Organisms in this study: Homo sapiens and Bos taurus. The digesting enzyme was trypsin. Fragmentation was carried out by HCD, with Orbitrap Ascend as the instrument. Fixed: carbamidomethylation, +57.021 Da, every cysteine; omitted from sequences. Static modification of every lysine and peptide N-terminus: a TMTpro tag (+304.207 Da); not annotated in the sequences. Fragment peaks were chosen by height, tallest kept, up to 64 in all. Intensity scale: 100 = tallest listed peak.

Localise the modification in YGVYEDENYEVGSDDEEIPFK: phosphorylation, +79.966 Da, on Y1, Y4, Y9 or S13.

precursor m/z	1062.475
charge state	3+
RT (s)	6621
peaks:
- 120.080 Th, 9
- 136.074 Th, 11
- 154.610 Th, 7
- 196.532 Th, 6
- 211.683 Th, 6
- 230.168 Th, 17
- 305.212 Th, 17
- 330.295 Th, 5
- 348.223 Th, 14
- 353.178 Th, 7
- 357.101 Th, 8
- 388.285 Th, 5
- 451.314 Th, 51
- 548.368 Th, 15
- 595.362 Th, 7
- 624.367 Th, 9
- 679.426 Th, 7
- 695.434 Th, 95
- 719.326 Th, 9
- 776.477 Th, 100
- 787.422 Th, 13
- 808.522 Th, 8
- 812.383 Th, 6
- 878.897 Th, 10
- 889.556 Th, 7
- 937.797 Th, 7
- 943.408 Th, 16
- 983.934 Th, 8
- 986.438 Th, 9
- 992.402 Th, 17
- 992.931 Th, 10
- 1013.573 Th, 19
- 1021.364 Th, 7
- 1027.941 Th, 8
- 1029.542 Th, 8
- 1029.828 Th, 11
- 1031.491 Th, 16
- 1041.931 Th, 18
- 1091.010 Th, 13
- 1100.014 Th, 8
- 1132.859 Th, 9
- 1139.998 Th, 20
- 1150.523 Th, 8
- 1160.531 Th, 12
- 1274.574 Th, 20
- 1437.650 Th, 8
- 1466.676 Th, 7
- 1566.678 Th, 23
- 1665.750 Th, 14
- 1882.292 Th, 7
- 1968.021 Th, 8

The modification is on S13: YGVYEDENYEVGS[Phospho]DDEEIPFK. On the basis of b9 at 1437.650, b10 at 1566.678 and b11 at 1665.750, the site that fits is S13, not Y9. For b6 at 1031.491, b8 at 1274.574 and b10 at 1566.678, S13 gives a match and placement on Y4 gives none. Looking at b6 at 1031.491, b8 at 1274.574 and b10 at 1566.678, the match is with S13, not with Y1.

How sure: confident
Fragment matches: immonium F 120.080, immonium Y 136.074, tag ion 305.212, y3²⁺ 348.223, y1 451.314, b3 624.367, y3 695.434, b4 787.422, y4 808.522, parent-H3PO4³⁺ 1029.828, b6 1031.491, b7 1160.531, b8 1274.574, b9 1437.650, b10 1566.678, b11 1665.750